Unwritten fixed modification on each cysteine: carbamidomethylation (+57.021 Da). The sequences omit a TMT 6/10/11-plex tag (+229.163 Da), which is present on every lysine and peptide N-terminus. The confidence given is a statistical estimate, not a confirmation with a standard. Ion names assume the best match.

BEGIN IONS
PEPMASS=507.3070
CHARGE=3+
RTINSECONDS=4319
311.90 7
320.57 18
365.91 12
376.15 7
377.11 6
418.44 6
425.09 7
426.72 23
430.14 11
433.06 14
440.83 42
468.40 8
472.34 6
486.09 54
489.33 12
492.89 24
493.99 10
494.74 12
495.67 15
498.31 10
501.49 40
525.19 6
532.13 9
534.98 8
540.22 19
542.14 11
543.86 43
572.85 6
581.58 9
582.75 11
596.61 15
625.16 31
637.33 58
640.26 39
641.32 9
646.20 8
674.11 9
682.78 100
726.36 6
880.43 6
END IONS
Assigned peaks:
- 430.14: y4
- 640.26: y6
- 494.74: y9(2+)
- 880.43: b5
- 440.83: b5(2+)
- 489.33: b6(2+)
- 596.61: b8(2+)
- 625.16: b9(2+)
- 726.36: b4-NH3
- 501.49: precursor-H2O(3+)
- 641.32: y6 iso1
Leading candidate: RFPLHPLTGPR (0.98)
PTMs: only the fixed ones
Molecular formula: C68[13C]4H115N20[15N]O15
Calculated mass: 1518.8986 Da
Bond coverage: 6 of 10
Residues the ladder does not order: R1-F2, P3-H5, P10-R11

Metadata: Species listed for the study: Homo sapiens and Mus musculus. The sample: material: hippocampus; tmt channels: Ubqln2 knockout and wild type littermates mixed; method: TMT10-plex SPS-MS3, Orbitrap Fusion; fraction: 7. The protein sample was treated with trypsin for digestion. The experiment used CID for fragmentation. Expect fragment mass errors of up to 0.5 m/z.